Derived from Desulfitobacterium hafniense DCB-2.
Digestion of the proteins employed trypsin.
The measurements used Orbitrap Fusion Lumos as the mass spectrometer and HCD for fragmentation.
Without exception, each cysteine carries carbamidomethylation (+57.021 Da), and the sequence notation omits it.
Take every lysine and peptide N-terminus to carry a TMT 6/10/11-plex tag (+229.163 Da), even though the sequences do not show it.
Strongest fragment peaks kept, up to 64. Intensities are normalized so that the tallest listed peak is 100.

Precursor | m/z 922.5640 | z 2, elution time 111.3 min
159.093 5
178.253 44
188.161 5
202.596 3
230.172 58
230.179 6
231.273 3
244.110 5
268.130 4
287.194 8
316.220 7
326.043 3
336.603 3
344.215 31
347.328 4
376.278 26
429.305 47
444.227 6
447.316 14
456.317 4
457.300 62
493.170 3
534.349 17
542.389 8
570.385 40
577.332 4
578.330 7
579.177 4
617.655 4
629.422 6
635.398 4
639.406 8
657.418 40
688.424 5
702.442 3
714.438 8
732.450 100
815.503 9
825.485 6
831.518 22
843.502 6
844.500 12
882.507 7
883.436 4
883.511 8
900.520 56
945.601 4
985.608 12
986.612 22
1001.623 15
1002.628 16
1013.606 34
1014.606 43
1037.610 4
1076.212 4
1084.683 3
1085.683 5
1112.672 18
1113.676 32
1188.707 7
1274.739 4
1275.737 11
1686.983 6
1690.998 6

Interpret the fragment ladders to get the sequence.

For the precursor at m/z 922.5640 in charge state 2+, the neutral mass is 1843.113 Da.

The y series is read from the C-terminus and starts from water plus a proton (19.018):
y1 376.278: +357.260 = K(+229.16)
y2 447.316: +71.038 = A
y3 534.349: +87.033 = S
y4 635.398: +101.049 = T
y5 732.450: +97.052 = P
y6 831.518: +99.068 = V
y8 1001.623: +170.105 = perhaps A + V, or G + L/I (order unknown)
y10 1274.739: +273.116 = perhaps C(+57.02) + L/I, or S + W (order unknown)
From the last y ion to the intact peptide (MH+): 569.38 = a gap, not read here

Stepping through the b ions from the N-terminus, beginning from a proton (1.007):
b1 287.194: +286.187 = G with the terminal +229.16
b2 344.215: +57.021 = G
b3 457.300: +113.085 = L/I
b4 570.385: +113.085 = L/I
b5 657.418: +87.033 = S
b6 843.502: +186.084 = W
b7 900.520: +57.018 = G
b8 1013.606: +113.086 = L/I
b9 1112.672: +99.066 = V

The assignment is GGILSWGIVPTSAK, and calculation gives its mass as 1843.097 Da. Note that the steps do not separate L from I.

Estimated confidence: confident, 99%
Assigned peaks:
y1	376.278
y2	447.316
y3	534.349
y4	635.398
y5	732.450
y6	831.518
y8	1001.623
y10	1274.739
b1	287.194
b2	344.215
b3	457.300
b4	570.385
b5	657.418
b6	843.502
b7	900.520
b8	1013.606
b9	1112.672
y5-H2O	714.438
b5-H2O	639.406
b6-H2O	825.485
b7-H2O	882.507
a2	316.220
a3	429.305
a4	542.389
a5	629.422
a6	815.503
a8	985.608
a9	1084.683
WG internal	244.110
LSWG internal	444.227
immonium W	159.093
intact tag	230.172
y8 isotope	1002.628
b8 isotope	1014.606